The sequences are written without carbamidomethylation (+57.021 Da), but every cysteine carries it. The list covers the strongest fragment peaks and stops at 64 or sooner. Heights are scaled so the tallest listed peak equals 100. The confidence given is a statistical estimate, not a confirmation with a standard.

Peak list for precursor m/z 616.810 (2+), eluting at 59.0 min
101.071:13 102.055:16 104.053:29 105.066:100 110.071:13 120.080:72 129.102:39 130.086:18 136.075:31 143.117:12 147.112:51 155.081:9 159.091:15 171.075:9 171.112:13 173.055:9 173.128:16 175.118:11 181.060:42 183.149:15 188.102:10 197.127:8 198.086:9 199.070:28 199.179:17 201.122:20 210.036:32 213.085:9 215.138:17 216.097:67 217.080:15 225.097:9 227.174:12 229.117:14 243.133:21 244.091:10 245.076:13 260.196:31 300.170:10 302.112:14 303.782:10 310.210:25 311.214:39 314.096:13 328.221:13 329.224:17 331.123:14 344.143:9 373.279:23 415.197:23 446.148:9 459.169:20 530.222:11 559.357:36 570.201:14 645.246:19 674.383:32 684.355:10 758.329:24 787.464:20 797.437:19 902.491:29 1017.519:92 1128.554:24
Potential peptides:
1. SQDDIDWLIK	99%
Monoisotopic mass: 1231.6085 Da
Share of listed intensity explained: 44%
Bond coverage: 8 of 9
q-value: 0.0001
Neutral mass: 1231.605 Da
Peptide ends: one end was not made by the enzyme
Peak assignments:
101.071 13 Imm-Q
102.055 16 ?
104.053 29 ?
105.066 100 ?
110.071 13 ?
120.080 72 ?
129.102 39 y1-H2O+
130.086 18 y1-NH3+
136.075 31 ?
143.117 12 ?
147.112 51 y1+
155.081 9 ?
159.091 15 Imm-W
171.075 9 ?
171.112 13 ?
173.055 9 ?
173.128 16 ?
175.118 11 ?
181.060 42 ?
183.149 15 ?
188.102 10 a2+
197.127 8 ?
198.086 9 b2-H2O+
199.070 28 b2-NH3+
199.179 17 ?
201.122 20 ?
210.036 32 ?
213.085 9 ?
215.138 17 ?
216.097 67 b2+
217.080 15 ?
225.097 9 ?
227.174 12 ?
229.117 14 ?
243.133 21 ?
244.091 10 ?
245.076 13 ?
260.196 31 y2+
300.170 10 ?
302.112 14 ?
303.782 10 ?
310.210 25 ?
311.214 39 ?
314.096 13 b3-NH3+
328.221 13 ?
329.224 17 ?
331.123 14 b3+
344.143 9 DDI internal
373.279 23 y3+
415.197 23 IDW internal
446.148 9 b4+
459.169 20 DDID internal
530.222 11 DIDW internal
559.357 36 y4+
570.201 14 ?
645.246 19 ?
674.383 32 y5+
684.355 10 ?
758.329 24 ?
787.464 20 y6+
797.437 19 ?
902.491 29 y7+
1017.519 92 y8+
1128.554 24 y9-NH3+

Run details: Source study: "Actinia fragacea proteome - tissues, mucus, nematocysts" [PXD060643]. Taxonomy: Actinia fragacea. The sample: extract: SDT buffer protein extract, trypsin digest. Cleaved with trypsin. Instrument: Q Exactive HF (fragmentation by HCD).